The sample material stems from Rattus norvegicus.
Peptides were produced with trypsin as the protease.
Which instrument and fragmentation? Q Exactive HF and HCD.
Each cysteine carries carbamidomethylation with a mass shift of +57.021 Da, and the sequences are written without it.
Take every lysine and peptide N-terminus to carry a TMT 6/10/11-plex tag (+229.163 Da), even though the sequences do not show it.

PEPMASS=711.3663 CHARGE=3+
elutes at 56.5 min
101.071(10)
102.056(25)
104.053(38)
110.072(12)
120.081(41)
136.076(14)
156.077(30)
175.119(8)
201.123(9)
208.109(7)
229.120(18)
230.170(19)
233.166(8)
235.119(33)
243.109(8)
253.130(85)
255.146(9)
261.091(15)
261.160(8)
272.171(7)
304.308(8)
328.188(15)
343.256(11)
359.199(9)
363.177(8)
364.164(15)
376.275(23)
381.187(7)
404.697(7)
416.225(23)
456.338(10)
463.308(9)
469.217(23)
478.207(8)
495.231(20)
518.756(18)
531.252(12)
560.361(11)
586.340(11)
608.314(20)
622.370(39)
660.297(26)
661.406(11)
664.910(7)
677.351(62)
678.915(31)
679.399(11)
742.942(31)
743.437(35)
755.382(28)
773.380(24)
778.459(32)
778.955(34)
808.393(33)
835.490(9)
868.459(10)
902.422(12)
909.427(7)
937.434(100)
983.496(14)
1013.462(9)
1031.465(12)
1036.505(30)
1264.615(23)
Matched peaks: 156.077 y1; 253.130 y2; 381.187 y3; 495.231 y4; 608.314 y5; 755.382 y6; 868.459 y7; 983.496 y8; 343.256 b1; 677.351 b4; 808.393 b5; 937.434 b6; 1036.505 b7; 1264.615 b9; 235.119 y2-H2O; 363.177 y3-H2O; 364.164 y3-NH3; 478.207 y4-NH3; 201.123 int(EV-CO); 229.120 int(EV); 233.166 int(LF-CO); 243.109 int(NQ); 261.091 int(ME); 261.160 int(LF); 328.188 int(VLD); 101.071 immonium Q; 102.056 immonium E; 104.053 immonium M; 110.072 immonium H; 120.081 immonium F; 230.170 whole tag
Hits:
1. ISSCMEVLDLFLNQPH (high)
Molecular formula: C91[13C]4H151N22[15N]O28S2 | Mass error: +5.9 ppm | Backbone bonds with an ion: 13 of 15 | Protein match: Fatty acid synthase (Fasn, P12785) | Protein positions: 2082-2097 | Species: Rattus norvegicus | Peptide ends: one end was not made by the enzyme